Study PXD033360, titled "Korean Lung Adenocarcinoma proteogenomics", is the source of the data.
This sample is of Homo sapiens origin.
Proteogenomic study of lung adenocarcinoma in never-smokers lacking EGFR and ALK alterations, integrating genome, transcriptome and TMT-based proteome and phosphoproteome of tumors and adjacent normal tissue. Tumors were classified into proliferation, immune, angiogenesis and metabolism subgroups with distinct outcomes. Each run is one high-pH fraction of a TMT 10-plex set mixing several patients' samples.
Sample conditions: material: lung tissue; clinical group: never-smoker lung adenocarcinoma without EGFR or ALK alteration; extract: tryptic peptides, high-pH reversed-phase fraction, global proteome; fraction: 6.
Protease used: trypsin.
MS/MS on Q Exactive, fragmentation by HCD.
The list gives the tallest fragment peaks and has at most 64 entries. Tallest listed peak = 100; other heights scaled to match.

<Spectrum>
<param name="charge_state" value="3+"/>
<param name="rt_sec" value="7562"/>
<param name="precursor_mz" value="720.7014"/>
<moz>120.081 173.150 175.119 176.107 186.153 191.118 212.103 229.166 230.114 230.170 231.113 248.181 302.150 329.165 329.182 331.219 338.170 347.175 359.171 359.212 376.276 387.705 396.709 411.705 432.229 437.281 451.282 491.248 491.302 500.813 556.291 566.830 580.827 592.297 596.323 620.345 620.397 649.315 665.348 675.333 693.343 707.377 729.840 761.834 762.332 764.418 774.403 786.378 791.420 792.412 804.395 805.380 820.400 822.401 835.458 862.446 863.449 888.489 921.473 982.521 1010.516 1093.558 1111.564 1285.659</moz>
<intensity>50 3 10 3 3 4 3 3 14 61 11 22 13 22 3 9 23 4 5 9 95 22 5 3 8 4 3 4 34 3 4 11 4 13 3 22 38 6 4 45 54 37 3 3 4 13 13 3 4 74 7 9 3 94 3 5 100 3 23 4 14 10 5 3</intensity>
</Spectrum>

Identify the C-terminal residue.
K, that is, lysine.

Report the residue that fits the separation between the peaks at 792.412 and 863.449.
Between the peaks lies a gap of 71.037, matching alanine (A), for which the residue mass is 71.037.

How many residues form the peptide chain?
15 amino acid residues.

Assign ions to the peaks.
376.276 y1 +K[TMT6plex], 491.302 y2 +D, 620.345 y3 +E, 707.377 y4 +S, 822.401 y5 +N[Deamidated], 411.705 y5++, 921.473 y6 +V, 331.219 b1 +[TMT6plex]-T, 491.248 b2 +C[Carbamidomethyl], 592.297 b3 +T, 693.343 b4 +T, 792.412 b5 +V, 863.449 b6 +A, 1010.516 b7 +F, 1111.564 b8 +T, 804.395 y5-H2O, 805.380 y5-NH3, 675.333 b4-H2O, 774.403 b5-H2O, 1093.558 b8-H2O, 665.348 a4, 764.418 a5, 835.458 a6, 982.521 a7, 212.103 int. TQ-H2O, 230.114 int. TQ, 329.182 int. TQV, 120.081 imm(F), 230.170 intact tag

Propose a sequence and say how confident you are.
1. [TMT6plex]-TC[Carbamidomethyl]TTVAFTQVN[Deamidated]SEDK[TMT6plex] - very high

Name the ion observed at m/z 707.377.
Peak at m/z 707.377, assigned y4: the last 4 residues (SEDK), charge 1+.

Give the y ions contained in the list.
y1, y2, y3, y4, y5 and y6.

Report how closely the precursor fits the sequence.
The m/z should be 720.7013 in theory, so the error is +0.1 ppm.